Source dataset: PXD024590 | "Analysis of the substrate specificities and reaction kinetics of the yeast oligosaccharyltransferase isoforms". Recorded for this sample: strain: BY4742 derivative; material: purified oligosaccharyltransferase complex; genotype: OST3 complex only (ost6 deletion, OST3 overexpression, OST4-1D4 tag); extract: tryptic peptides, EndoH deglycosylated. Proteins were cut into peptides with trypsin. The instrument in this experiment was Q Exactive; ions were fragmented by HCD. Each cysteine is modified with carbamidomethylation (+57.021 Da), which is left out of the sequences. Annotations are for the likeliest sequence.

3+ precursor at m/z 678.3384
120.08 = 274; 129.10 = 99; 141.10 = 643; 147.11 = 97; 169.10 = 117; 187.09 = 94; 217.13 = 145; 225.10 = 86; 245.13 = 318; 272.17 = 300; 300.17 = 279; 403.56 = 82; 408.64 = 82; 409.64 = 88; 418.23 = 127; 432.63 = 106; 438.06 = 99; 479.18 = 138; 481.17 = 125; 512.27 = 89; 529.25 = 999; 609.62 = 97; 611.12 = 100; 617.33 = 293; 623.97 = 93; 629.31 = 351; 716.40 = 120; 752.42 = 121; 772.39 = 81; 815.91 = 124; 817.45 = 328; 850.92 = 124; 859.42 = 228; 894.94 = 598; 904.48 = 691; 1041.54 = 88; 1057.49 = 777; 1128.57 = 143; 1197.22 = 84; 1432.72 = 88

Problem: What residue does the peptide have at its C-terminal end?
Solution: Arginine (R)

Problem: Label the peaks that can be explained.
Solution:
  617.33 y5
  716.40 y6 +V
  817.45 y7 +T
  904.48 y8 +S
  1041.54 y9 +H
  1128.57 y10 +S
  772.39 y15^2
  815.91 y16^2 +S
  859.42 y17^2 +S
  894.94 y18^2 +A
  629.31 y19^3 +P
  245.13 b2 +FP
  300.17 y5-18^2
  512.27 y9-18^2
  850.92 y17-17^2
  217.13 a2
  141.10 PA-28 internal
  169.10 PA internal
  225.10 SH internal
  120.08 immonium F

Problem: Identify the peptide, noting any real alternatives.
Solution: FPASSSTGGISHSTVTNVQR (prob. 99%)